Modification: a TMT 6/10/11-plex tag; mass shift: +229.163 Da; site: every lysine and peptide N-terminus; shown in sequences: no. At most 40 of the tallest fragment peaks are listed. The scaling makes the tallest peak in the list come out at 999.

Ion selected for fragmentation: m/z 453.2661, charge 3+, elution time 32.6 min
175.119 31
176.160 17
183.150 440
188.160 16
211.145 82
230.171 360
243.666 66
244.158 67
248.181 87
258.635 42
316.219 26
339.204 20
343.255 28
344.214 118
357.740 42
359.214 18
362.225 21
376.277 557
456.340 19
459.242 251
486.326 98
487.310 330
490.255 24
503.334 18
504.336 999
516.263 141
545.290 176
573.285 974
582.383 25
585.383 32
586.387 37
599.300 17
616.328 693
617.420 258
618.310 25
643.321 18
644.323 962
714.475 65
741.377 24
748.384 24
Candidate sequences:
1) NDGGAPIQK	0.99
Modifications: only the fixed ones; Chemical formula: C53[13C]8H102N14[15N]2O18; Calculated mass: 1356.7767 Da; Mass error: -0.2 ppm; Intensity explained: 92%; Cleavages seen: 8 of 8; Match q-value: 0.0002
Fragment ions: {"376.277": "y1", "504.336": "y2", "617.420": "y3", "714.475": "y4", "357.740": "y4^2", "344.214": "b1", "459.242": "b2", "516.263": "b3", "573.285": "b4", "644.323": "b5", "741.377": "b6", "486.326": "y2-H2O", "487.310": "y2-NH3", "244.158": "y2-NH3^2", "316.219": "a1", "545.290": "a4", "616.328": "a5", "183.150": "internal PI-CO", "211.145": "internal PI", "339.204": "internal PIQ", "230.171": "tag ion"}

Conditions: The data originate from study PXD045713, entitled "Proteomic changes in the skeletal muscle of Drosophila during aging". The biological material was derived from Drosophila melanogaster. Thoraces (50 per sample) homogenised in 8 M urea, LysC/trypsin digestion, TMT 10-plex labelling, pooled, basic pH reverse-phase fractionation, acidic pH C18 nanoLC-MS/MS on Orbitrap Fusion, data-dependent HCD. Peptides were generated by digestion with trypsin. Run on Orbitrap Fusion, fragmented with HCD.